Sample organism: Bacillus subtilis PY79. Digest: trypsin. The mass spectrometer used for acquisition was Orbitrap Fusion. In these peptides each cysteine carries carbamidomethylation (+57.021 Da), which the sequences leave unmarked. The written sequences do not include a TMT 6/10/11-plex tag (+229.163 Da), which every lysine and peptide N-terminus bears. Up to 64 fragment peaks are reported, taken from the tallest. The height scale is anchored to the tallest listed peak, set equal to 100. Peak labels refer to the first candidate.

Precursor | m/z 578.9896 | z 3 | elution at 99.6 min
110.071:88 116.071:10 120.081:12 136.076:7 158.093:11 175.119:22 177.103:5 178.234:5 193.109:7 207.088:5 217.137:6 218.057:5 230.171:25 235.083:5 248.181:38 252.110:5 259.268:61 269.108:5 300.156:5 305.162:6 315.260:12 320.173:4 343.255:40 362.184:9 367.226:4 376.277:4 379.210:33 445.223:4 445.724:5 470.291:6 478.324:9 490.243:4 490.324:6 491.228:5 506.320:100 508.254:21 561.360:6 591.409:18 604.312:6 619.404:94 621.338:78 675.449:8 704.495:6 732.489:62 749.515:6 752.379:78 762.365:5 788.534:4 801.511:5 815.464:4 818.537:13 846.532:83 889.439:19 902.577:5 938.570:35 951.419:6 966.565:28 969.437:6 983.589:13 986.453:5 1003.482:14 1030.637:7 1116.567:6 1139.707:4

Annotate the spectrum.
- 110.071: imm. H
- 120.081: imm. F
- 136.076: imm. Y
- 158.093: y1-NH3
- 175.119: y1
- 230.171: intact tag
- 252.110: internal NH
- 269.108: internal HM
- 300.156: internal LEG
- 305.162: y2-NH3
- 315.260: a1
- 343.255: b1
- 362.184: y3-NH3
- 379.210: y3
- 445.223: y7++
- 478.324: a2
- 490.243: y4-H2O
- 491.228: y4-NH3
- 506.320: b2
- 508.254: y4
- 591.409: a3
- 604.312: y5-NH3
- 619.404: b3
- 621.338: y5
- 704.495: a4
- 732.489: b4
- 752.379: y6
- 818.537: a5
- 846.532: b5
- 889.439: y7
- 966.565: b6-NH3
- 983.589: b6
- 986.453: y8-NH3
- 1003.482: y8
- 1116.567: y9

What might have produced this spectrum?
LYILNHMLEGFR (high)

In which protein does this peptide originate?
Oligopeptidase PepF (pepF, O31605), residues 509 to 520.

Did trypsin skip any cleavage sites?
No site was missed.

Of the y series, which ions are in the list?
y1, y3, y4, y5, y6, y7, y8 and y9.